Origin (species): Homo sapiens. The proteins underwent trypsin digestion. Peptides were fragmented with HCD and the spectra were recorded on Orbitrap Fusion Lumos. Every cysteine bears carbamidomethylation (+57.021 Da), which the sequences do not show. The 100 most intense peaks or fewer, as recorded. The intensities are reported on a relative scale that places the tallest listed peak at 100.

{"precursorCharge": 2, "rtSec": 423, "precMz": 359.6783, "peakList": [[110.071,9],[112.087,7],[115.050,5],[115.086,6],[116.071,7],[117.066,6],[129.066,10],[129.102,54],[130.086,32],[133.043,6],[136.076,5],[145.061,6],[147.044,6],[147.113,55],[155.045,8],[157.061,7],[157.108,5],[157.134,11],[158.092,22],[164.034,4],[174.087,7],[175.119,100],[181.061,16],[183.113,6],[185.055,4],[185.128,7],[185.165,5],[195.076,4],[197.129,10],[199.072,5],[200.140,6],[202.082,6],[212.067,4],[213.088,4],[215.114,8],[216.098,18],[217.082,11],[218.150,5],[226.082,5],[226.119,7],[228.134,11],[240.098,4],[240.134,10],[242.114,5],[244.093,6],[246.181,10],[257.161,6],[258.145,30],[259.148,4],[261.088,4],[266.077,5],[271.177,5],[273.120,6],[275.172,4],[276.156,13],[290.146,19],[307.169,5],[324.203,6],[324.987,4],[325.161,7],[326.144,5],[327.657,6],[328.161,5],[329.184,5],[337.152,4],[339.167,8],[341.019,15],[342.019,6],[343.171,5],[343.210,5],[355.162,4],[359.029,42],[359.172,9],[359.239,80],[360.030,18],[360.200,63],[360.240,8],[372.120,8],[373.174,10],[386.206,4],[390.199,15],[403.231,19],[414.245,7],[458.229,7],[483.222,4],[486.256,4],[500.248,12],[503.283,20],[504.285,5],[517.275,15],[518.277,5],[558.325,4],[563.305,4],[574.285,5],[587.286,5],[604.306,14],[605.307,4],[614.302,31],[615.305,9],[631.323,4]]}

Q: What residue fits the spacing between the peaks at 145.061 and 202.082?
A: The separation is 57.021, consistent with glycine (G) at residue mass 57.021.

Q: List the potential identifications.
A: SGGNQGAK
Confidence in the match: high, 99%

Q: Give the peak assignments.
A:
a2	117.066
y1-H2O	129.102
y1-NH3	130.086
b2	145.061
y1	147.113
a3	174.087
y2-H2O	200.140
b3	202.082
y2	218.150
y3-H2O	257.161
y3-NH3	258.145
y3-NH3 M+1	259.148
y3	275.172
y4-NH3	386.206
y4	403.231
y5-NH3	500.248
y5	517.275
y5 M+1	518.277
y7	631.323

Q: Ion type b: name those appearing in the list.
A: b2 and b3.